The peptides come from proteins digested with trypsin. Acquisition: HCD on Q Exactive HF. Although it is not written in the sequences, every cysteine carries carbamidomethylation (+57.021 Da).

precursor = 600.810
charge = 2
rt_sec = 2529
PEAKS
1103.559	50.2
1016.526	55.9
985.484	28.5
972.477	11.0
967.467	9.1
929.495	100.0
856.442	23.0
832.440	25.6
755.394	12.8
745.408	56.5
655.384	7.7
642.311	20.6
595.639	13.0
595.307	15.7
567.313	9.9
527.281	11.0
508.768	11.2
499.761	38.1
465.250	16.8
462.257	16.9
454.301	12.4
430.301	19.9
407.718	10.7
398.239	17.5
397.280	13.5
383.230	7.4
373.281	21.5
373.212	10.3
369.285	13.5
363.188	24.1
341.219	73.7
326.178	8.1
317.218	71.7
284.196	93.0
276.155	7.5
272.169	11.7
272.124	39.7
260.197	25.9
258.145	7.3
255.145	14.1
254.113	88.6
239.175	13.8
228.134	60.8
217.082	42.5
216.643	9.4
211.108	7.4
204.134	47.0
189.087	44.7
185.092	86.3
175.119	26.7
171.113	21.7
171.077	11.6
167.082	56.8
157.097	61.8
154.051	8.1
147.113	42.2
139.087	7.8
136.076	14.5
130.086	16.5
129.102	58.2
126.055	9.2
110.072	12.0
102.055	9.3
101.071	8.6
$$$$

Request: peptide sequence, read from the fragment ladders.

Precursor neutral mass is 1199.605 Da (m/z 600.810, charge state 2+).

y series, C-terminal end first, starting from the mass of water plus a proton (19.018):
y1 147.113: +128.095 = K
y2 276.155: +129.042 = E
y3 363.188: +87.033 = S
y4 462.257: +99.069 = V
y ion 745.408: +283.151 = a gap consistent with P + W
y ion 832.440: +87.032 = S
y ion 929.495: +97.055 = P
y ion 1016.526: +87.031 = S
y ion 1103.559: +87.033 = S
Mass difference, last y ion to MH+: 97.05 = P

b-ion series, N-terminus onward, starting at 1.007 (a proton):
b2 185.092: +184.085 = a gap consistent with P + S
b3 272.124: +87.032 = S

Putting the steps together: PSSPS<283.151>VSEK. This is not a full sequence.

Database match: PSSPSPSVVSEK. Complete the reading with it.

The gap of 283.151 is PSV, calculated 283.153.
The peptide's calculated mass is 1199.603 Da.

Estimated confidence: confident
Fragment ions: 102.055 E immonium, 129.102 y1-H2O, 130.086 y1-NH3, 147.113 y1, 157.097 a2, 167.082 b2-H2O, 185.092 b2, 189.087 int SE-CO, 217.082 int SE, 254.113 b3-H2O, 258.145 y2-H2O, 272.124 b3, 276.155 y2, 363.188 y3, 373.212 y7 2+, 383.230 int PSVV, 407.718 y8-H2O 2+, 462.257 y4, 465.250 y9 2+, 499.761 y10-H2O 2+, 508.768 y10 2+, 567.313 int PSPSVV, 745.408 y7, 832.440 y8, 929.495 y9, 1016.526 y10, 1103.559 y11